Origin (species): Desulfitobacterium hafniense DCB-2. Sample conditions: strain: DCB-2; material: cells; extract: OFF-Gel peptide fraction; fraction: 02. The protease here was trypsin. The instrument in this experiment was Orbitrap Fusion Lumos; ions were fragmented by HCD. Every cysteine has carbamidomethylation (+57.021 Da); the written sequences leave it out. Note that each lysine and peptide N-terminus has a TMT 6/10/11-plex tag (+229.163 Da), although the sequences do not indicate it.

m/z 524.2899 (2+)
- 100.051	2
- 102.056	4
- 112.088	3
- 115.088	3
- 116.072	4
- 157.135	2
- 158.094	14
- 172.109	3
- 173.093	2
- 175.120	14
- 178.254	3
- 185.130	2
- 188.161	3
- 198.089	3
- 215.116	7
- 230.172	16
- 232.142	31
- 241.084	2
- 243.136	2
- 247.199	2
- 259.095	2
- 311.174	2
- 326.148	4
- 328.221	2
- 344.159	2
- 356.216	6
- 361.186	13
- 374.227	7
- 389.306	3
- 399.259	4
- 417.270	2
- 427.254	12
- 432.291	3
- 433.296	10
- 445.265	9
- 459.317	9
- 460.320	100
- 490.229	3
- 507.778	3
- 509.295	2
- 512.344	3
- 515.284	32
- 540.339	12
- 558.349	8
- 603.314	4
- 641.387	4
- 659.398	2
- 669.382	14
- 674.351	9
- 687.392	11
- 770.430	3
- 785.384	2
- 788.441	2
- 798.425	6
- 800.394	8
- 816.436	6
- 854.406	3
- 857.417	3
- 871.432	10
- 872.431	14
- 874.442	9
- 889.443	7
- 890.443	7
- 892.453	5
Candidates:
* QSLEEGR - confident
PTMs: only the fixed ones | Molecular formula: C40[13C]4H75N12[15N]O16 | Calculated monoisotopic mass: 1046.5559 Da | Share of listed intensity explained: 45% | Backbone bonds with an ion: 5 of 6 | Protein: TRAP dicarboxylate transporter, DctP subunit (Dhaf_4643, B8FXP2) | Neutral mass: 1046.565 Da | Termini: one end was not made by the enzyme | Order taken from the database: Q1-S2
Peak identities: 102.056 immonium E, 112.088 immonium R-NH3, 158.094 y1-NH3, 175.120 y1, 215.116 y2-NH3, 230.172 whole tag, 232.142 y2, 344.159 y3-NH3, 361.186 y3, 417.270 a2, 427.254 b2-H2O, 445.265 b2, 490.229 y4, 515.284 precursor-H2O++, 540.339 b3-H2O, 558.349 b3, 603.314 y5, 659.398 a4, 669.382 b4-H2O, 687.392 b4, 788.441 a5, 798.425 b5-H2O, 816.436 b5